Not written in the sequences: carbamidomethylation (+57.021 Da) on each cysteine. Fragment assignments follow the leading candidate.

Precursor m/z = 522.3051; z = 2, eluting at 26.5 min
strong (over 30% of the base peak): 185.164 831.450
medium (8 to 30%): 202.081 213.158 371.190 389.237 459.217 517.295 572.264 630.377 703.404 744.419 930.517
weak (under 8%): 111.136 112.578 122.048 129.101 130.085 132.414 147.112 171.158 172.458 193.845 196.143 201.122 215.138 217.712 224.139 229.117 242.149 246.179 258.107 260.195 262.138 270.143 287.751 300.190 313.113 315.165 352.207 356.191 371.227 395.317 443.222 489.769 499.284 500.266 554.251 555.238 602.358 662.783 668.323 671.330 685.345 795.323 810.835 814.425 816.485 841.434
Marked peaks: 147.112 = y1; 260.195 = y2; 389.237 = y3; 517.295 = y4; 630.377 = y5; 744.419 = y6; 831.450 = y7; 930.517 = y8; 213.158 = b2; 300.190 = b3; 129.101 = y1-H2O; 130.085 = y1-NH3; 371.227 = y3-H2O; 499.284 = y4-H2O; 500.266 = y4-NH3; 814.425 = y7-NH3; 185.164 = a2; 202.081 = internal SN; 242.149 = internal IQ; 258.107 = internal QE; 315.165 = internal SNI; 356.191 = internal NIQ; 371.190 = internal IQE; 443.222 = internal SNIQ
Sequences that fit:
1) IVSNIQEIK: confident
Modified residues: none
Formula: C46H82N12O15
Calculated mass: 1042.6023 Da
Precursor error: -6.3 ppm
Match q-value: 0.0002
Protein: Glutamine--fructose-6-phosphate aminotransferase [isomerizing] (glmS, A5FLQ7)
Residues: 537-545
Taxon: Flavobacterium johnsoniae
Order taken from the database: none

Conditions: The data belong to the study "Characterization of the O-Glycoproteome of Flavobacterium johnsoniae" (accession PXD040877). The material is from Flavobacterium johnsoniae UW101. The sample: strain: UW101; material: soluble fraction; extract: SDS-PAGE gel bands, trypsin digest. The digestion used trypsin. Instrument = Orbitrap Fusion Lumos.